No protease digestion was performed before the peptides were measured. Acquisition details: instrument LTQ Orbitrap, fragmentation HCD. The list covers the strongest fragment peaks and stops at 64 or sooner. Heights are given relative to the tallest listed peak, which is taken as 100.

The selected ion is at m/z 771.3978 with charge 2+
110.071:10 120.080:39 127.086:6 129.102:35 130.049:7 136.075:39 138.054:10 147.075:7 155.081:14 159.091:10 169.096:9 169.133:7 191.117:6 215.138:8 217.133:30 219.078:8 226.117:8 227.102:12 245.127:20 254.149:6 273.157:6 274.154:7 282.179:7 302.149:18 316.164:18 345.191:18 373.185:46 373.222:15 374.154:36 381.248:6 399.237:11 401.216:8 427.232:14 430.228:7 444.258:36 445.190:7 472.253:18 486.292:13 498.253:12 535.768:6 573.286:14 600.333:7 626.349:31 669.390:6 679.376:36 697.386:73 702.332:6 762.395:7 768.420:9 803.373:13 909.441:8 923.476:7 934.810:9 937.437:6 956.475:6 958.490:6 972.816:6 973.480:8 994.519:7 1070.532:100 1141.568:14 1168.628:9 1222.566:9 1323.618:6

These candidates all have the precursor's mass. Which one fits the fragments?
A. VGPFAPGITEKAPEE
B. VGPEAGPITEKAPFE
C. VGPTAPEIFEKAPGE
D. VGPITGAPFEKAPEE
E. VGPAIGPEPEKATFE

The answer is A. Count the b and y ions that match: 13 for A, 1 for B, 1 for C, 6 for D and 1 for E.

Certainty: confident
Peak labels: 374.15: y3, 445.19: y4, 573.29: y5, 702.33: y6, 803.37: y7, 973.48: y9, 1070.53: y10, 535.77: y10++, 1141.57: y11, 254.15: b3, 401.22: b4, 472.25: b5, 1168.63: b12, 130.05: y1-H2O, 129.10: a2, 373.22: a4, 444.26: a5, 226.12: internal-APG, 302.15: internal-GPF, 316.16: internal-PFA, 373.19: internal-GPFA, 430.23: internal-TEKA, 498.25: internal-PGITE, 626.35: internal-PGITEK, 120.08: imm F